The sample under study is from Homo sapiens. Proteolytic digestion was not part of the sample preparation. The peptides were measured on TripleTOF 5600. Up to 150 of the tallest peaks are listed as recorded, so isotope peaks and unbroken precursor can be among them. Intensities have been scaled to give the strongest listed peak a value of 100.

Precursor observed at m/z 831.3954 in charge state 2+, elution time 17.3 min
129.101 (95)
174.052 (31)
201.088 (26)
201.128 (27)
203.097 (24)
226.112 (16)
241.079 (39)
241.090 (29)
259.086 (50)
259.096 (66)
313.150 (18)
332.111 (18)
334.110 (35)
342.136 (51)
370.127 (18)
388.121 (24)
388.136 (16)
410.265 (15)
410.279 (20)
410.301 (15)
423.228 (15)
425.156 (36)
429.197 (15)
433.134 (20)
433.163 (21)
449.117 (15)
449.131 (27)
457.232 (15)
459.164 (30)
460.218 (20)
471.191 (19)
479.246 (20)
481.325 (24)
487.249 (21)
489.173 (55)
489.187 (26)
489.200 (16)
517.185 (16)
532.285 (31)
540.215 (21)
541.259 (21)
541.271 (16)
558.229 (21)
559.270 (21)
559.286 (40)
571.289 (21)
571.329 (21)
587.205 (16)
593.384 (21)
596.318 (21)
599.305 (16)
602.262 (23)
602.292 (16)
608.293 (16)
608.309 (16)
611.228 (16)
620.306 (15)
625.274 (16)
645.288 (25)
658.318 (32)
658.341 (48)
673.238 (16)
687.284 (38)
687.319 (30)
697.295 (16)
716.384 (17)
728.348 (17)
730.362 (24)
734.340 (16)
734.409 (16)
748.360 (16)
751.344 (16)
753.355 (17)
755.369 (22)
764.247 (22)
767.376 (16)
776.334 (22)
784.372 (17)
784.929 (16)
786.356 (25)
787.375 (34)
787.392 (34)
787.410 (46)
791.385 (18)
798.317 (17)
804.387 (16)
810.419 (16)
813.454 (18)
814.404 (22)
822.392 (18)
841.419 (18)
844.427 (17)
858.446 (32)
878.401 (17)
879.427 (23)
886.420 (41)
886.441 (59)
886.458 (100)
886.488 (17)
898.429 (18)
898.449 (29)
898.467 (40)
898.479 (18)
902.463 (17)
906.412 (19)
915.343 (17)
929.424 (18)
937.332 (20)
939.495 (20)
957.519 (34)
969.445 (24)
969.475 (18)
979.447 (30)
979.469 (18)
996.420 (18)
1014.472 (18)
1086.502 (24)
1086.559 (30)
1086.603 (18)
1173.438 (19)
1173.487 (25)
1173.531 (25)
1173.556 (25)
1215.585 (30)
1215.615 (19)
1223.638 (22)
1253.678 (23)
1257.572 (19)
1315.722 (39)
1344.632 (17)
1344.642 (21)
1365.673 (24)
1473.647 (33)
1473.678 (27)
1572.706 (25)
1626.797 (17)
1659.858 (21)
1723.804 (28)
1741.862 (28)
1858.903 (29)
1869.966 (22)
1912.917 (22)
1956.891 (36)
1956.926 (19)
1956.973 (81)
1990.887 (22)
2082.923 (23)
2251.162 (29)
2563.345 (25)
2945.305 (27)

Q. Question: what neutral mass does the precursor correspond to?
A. Using (m/z − 1.00728) × 2, the mass is 1660.776 Da.

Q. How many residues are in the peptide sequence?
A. Residues: 15.

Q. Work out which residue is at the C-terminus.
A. Alanine, symbol A.

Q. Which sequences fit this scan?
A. SEDKVVEVAEEEEVA
Chance of being right: 0.99

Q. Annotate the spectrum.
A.
886.458  b8+
658.341  b6+
687.284  y6-H2O+
787.375  b7+
957.519  b9+
1473.647  b13+
1086.559  b10+
1215.585  b11+
1572.706  b14+
776.334  y7+
559.270  b5+
1344.642  b12+
541.259  b5-H2O+
558.229  y5-H2O+
939.495  b9-H2O+
460.218  b4+
479.246  b9++
822.392  parent-H2O++
332.111  b3+
728.348  b13-H2O++
608.293  b11++
599.305  b11-H2O++
429.197  y4-H2O+